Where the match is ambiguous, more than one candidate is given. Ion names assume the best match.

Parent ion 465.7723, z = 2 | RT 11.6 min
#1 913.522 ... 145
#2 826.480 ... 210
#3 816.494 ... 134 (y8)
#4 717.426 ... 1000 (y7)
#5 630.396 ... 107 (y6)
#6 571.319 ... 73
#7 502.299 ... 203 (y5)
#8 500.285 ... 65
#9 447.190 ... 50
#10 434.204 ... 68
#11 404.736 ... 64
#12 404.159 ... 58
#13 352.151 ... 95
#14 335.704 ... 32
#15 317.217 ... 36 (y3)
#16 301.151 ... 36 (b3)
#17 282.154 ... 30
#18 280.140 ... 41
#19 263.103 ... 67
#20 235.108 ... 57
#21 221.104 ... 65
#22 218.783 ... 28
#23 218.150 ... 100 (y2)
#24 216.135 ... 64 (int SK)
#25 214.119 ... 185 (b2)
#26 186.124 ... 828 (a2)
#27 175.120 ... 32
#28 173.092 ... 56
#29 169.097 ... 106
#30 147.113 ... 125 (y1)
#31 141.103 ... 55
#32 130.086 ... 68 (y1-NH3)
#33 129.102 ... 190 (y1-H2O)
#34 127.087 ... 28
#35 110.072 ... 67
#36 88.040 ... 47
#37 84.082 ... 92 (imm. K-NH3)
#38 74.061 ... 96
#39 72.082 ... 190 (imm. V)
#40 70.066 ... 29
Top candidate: NVSKGQVAK
Match probability: 99%
Formula: C39H71N13O13
Calculated mass: 929.5294 Da
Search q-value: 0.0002
Order not fixed by the main ion series: G5-Q6

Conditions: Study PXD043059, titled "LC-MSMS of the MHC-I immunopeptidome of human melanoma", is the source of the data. The origin of the sample is Homo sapiens. Recorded for this sample: extract: MHC class I immunoprecipitated peptides. No protease was used to prepare these peptides. The spectra were recorded on orbitrap.